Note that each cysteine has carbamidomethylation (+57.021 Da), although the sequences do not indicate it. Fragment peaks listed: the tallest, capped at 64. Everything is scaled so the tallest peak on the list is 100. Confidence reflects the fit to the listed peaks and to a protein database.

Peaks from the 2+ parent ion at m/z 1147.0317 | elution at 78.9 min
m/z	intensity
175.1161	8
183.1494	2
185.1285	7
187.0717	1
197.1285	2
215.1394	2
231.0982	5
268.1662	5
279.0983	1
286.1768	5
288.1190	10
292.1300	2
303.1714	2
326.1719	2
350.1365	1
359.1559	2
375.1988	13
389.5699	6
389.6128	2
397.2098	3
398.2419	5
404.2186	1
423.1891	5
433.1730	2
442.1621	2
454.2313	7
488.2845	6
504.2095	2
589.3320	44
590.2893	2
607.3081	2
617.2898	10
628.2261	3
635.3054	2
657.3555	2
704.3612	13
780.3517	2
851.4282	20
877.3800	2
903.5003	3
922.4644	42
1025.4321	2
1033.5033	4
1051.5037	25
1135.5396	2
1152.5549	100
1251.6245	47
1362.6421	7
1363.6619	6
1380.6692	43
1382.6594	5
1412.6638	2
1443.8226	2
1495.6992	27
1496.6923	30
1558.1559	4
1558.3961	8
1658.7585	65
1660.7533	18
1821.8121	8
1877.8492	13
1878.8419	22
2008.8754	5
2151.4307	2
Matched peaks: [(375.1988, "y3 +AER"), (488.2845, "y4 +I"), (589.3320, "y5 +T"), (704.3612, "y6 +D"), (851.4282, "y7 +F"), (922.4644, "y8 +A"), (1051.5037, "y9 +E"), (1152.5549, "y10 +T"), (1251.6245, "y11 +V"), (1380.6692, "y12 +E"), (1495.6992, "y13 +D"), (1658.7585, "y14 +Y"), (1821.8121, "y15 +Y"), (1878.8419, "y16 +G"), (185.1285, "b2 +AL"), (286.1768, "b3 +T"), (635.3054, "b6 +EGY"), (1033.5033, "y9-H2O"), (1135.5396, "y10-NH3"), (268.1662, "b3-H2O"), (397.2098, "b4-H2O"), (454.2313, "b5-H2O"), (617.2898, "b6-H2O"), (780.3517, "b7-H2O"), (607.3081, "a6"), (187.0717, "EG internal"), (197.1285, "LT-H2O internal"), (215.1394, "LT internal"), (231.0982, "TE internal"), (279.0983, "YD internal"), (288.1190, "TEG internal"), (350.1365, "EGY internal"), (442.1621, "YYD internal"), (1496.6923, "y13 isotope")]
Peptide: ALTEGYYDEVTEAFDTIAER
P(correct): 99%
Monoisotopic mass: 2292.0434 Da
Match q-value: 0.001
Protein: Antigen TyF1 (FUT82_14230, A0A0B7GSH7)
Measured neutral mass: 2292.049 Da
Residues the ladder does not order: A1-L2, A18-R20

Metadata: Sample details: organism: Treponema phagedenis; material: cell pellet. The protease used was trypsin. The measurements were made on Q Exactive.